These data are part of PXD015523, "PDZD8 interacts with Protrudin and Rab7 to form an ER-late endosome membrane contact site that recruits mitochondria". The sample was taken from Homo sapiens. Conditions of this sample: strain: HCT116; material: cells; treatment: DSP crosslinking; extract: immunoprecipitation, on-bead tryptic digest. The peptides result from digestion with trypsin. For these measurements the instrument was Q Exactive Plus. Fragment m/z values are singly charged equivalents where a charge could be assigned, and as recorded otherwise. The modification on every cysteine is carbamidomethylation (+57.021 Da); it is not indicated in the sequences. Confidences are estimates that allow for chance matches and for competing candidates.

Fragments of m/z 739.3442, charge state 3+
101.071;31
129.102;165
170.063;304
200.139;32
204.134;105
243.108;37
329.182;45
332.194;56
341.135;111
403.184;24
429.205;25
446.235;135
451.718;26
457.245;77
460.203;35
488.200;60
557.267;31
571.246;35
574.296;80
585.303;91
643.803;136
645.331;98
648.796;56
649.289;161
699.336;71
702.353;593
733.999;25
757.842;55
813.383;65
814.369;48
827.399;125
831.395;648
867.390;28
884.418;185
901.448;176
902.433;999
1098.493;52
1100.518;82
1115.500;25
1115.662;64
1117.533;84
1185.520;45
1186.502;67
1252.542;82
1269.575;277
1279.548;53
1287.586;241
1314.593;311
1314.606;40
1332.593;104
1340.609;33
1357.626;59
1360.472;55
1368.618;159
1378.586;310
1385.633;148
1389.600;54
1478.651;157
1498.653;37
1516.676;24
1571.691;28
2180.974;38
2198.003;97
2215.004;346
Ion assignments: 129.10 [y1-H2O] | 204.13 [y2] | 101.07 [a1]
Peptide: QQQQQHIECVVCGDKSSGK
Certainty: low